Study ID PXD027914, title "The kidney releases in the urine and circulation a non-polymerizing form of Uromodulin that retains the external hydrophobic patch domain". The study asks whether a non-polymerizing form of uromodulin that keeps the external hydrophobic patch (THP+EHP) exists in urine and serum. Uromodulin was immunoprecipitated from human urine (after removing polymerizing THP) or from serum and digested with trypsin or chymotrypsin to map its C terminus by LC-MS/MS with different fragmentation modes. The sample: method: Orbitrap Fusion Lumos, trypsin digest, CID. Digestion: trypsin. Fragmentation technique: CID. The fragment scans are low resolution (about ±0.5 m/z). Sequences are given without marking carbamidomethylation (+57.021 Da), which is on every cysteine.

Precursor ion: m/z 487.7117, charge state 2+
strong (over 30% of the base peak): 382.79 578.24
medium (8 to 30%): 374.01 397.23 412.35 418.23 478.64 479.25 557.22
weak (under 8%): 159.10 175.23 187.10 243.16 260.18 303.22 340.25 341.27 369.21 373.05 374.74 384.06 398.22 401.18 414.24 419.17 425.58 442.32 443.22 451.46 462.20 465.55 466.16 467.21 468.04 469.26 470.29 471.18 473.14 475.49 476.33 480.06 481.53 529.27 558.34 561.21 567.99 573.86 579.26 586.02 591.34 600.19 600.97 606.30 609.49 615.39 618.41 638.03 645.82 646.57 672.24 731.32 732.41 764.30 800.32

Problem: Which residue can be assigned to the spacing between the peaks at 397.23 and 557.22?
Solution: Observed 159.99, residue mass 160.03, matched to cysteine (C) with carbamidomethylation.

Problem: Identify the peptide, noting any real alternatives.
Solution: (pyro)-QVWCDQR (firm)

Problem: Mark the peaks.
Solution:
imm. W 159.10
y(1) 175.23
y(2) 303.22
a(3) 369.21
y(5)++ 382.79
b(3) 397.23
b(3) isotope 398.22
y(3)-NH3 401.18
y(3) 418.23
y(3) isotope 419.17
prec-H2O++ 478.64
a(4) 529.27
b(4) 557.22
b(4) isotope 558.34
y(4)-NH3 561.21
y(4) 578.24
y(4) isotope 579.26
b(5) 672.24
b(6) 800.32

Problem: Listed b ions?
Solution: b3, b4, b5 and b6.